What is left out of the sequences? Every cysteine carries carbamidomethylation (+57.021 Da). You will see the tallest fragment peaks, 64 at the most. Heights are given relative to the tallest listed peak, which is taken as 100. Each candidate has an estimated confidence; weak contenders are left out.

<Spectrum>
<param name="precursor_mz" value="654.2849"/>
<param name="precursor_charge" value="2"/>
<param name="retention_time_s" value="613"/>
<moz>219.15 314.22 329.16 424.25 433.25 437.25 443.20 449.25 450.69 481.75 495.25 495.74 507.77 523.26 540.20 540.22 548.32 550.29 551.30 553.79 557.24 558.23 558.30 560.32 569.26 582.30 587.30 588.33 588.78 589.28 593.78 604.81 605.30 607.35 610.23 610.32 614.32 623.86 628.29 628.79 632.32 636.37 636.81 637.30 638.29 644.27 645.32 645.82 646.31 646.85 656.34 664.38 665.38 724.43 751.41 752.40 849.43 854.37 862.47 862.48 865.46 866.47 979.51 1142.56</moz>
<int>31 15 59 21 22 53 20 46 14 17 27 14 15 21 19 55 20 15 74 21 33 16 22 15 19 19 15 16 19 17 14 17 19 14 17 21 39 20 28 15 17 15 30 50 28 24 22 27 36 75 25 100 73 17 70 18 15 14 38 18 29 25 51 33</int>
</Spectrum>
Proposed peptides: {"GHLENISNNYM[+15.9949]": "99%"}
Mods: oxidation on M11
Intensity explained: 38%
Cleavages seen: 7 of 10
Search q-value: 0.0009
Source protein: Aconitate hydratase, mitochondrial (ACO1, P19414)
Protein's organism: Saccharomyces cerevisiae
Neutral mass: 1306.555 Da
Annotation:
y2: 329.16
b4: 437.25
y3: 443.20
a5: 523.26
y4-NH3: 540.22
b5: 551.30
y4: 557.24
y4 isotope: 558.23
a6: 636.37
y5: 644.27
b6: 664.38
b7: 751.41
b7 isotope: 752.40
y7-NH3: 854.37
b8: 865.46
b9: 979.51
b10: 1142.56

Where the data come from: Organism of origin: Saccharomyces cerevisiae. Recorded for this sample: strain: BY4741; material: isolated vacuoles; genotype: wild type; time: stationary phase. Digest: trypsin. Fragment m/z values are accurate only to about 0.5.